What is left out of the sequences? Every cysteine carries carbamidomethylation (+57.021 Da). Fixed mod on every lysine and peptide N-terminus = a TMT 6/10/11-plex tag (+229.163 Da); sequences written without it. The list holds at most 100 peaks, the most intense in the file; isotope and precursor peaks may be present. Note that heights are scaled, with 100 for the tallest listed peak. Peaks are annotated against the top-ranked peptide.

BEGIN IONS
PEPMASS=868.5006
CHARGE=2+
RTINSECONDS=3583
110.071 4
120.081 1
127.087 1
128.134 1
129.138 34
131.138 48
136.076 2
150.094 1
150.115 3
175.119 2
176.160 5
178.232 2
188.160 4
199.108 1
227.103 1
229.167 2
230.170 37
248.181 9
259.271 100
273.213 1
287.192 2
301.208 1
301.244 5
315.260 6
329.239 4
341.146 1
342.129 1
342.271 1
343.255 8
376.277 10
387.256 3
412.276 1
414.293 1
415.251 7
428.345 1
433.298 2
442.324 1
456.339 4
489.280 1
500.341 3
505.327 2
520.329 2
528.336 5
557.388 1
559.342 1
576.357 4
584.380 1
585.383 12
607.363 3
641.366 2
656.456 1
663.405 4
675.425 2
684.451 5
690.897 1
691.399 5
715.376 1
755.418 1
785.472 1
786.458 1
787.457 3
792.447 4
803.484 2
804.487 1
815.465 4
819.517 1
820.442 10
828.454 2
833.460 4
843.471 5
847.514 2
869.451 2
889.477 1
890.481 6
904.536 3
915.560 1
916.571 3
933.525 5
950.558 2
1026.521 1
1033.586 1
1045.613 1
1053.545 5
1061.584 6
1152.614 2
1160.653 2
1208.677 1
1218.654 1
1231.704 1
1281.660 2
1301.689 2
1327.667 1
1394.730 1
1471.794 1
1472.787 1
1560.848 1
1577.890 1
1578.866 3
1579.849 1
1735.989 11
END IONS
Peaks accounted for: 376.277 (y1) | 576.357 (y3) | 675.425 (y4) | 803.484 (y5) | 916.571 (y6) | 1045.613 (y7) | 1208.677 (y8) | 287.192 (b1) | 415.251 (b2) | 528.336 (b3) | 691.399 (b4) | 820.442 (b5) | 933.525 (b6) | 1061.584 (b7) | 1160.653 (b8) | 785.472 (y5-H2O) | 786.458 (y5-NH3) | 387.256 (a2) | 500.341 (a3) | 663.405 (a4) | 792.447 (a5) | 1033.586 (a7) | 136.076 (Imm-Y) | 230.170 (tag ion) | 128.134 (reporter) | 129.138 (reporter) | 131.138 (reporter) | 804.487 (y5 isotope)
Peptide candidates:
- GQLYELQVAEK	99%
Monoisotopic mass: 1734.9922 Da
Intensity explained: 42%
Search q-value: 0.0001
Organism: Bacillus subtilis
Likely interfering peptide: IIEVYGPESSGK (2+, m/z 868.99): 433.298 (y2) | 456.339 (b2) | 520.329 (y3) | 585.383 (b3) | 607.363 (y4) | 684.451 (b4) | 833.460 (y6) | 847.514 (b5) | 890.481 (y7) | 904.536 (b6) | 1053.545 (y8) | 1152.614 (y9) | 1281.660 (y10)

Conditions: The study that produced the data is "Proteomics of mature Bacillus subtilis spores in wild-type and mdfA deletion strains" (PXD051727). Biological source: Bacillus subtilis PY79. Experimental condition: strain: PY79; material: mature spores; extract: high pH reversed-phase peptide fraction; fraction: 4. Protease: trypsin. The instrument in this experiment was Orbitrap Fusion.